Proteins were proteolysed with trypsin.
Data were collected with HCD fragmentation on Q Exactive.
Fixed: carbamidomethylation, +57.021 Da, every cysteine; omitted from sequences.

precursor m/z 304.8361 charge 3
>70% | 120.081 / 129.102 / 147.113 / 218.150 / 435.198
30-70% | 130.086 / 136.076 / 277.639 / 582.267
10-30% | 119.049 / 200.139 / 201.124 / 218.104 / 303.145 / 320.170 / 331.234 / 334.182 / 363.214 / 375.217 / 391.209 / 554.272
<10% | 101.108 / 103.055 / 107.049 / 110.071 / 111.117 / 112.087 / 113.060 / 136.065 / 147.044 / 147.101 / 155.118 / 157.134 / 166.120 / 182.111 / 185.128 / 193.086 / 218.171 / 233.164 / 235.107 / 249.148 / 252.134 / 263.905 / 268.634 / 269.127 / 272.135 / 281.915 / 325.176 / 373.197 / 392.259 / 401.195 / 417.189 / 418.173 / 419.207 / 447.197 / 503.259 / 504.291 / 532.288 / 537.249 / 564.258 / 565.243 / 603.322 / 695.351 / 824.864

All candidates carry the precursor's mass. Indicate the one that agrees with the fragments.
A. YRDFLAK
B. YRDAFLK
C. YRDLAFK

A, i.e. YRDFLAK.

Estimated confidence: 0.99
Ions assigned: 101.108 -> Imm-K; 112.087 -> Imm-R-NH3; 120.081 -> Imm-F; 129.102 -> y_1-H2O; 130.086 -> y_1-NH3; 136.076 -> Imm-Y; 147.113 -> y_1; 157.134 -> internal-LA-CO; 166.120 -> y_3++; 185.128 -> internal-LA; 200.139 -> y_2-H2O; 201.124 -> y_2-NH3; 218.104 -> b_3++; 218.150 -> y_2; 272.135 -> internal-RD; 303.145 -> b_2-NH3; 320.170 -> b_2; 331.234 -> y_3; 375.217 -> y_6++; 417.189 -> b_3-H2O; 418.173 -> b_3-NH3; 419.207 -> internal-RDF; 435.198 -> b_3; 532.288 -> internal-RDFL; 554.272 -> a_4; 564.258 -> b_4-H2O; 565.243 -> b_4-NH3; 582.267 -> b_4; 695.351 -> b_5